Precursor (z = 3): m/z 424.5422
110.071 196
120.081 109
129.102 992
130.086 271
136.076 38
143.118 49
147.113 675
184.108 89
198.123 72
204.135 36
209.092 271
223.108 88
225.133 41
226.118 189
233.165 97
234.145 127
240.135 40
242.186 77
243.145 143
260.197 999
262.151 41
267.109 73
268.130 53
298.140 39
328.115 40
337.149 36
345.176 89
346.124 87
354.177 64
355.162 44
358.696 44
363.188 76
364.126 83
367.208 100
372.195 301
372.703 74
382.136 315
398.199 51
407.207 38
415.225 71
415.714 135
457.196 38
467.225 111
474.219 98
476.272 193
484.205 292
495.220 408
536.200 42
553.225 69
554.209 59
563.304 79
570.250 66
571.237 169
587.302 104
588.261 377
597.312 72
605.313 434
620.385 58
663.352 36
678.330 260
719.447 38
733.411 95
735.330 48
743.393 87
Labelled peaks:
ion	m/z
y1	147.113
y2	234.145
y3	363.188
y4	476.272
y5	563.304
y6	678.330
b2	267.109
b3	382.136
b4	495.220
b6++	355.162
y1-H2O	129.102
y1-NH3	130.086
y3-H2O	345.176
b3-H2O	364.126
a4	467.225
H immonium	110.071
Proposed peptides:
  HEDLVN[+0.9840]SIESK (confidence 0.99)
Cleavages seen: 9 of 10
Source protein: Cytochrome b-c1 complex subunit 1, mitochondrial (COR1, P07256)
Residues: 216-226
Protein's organism: Saccharomyces cerevisiae
Neutral mass: 1270.605 Da
Order taken from the database: H1-E2

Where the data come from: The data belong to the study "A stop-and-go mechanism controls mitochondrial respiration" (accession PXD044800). The sample derives from Saccharomyces cerevisiae. Mitochondria solubilised in digitonin for blue-native PAGE slices, or in Laemmli buffer for SDS-PAGE sections; in-gel tryptic digestion; nano-LC C18 reversed phase; Orbitrap Exploris 480, positive mode, data-dependent HCD MS/MS, label-free. Sample conditions: material: mitochondria. Proteins were subjected to digestion with trypsin. Spectrometer: Orbitrap Exploris 480.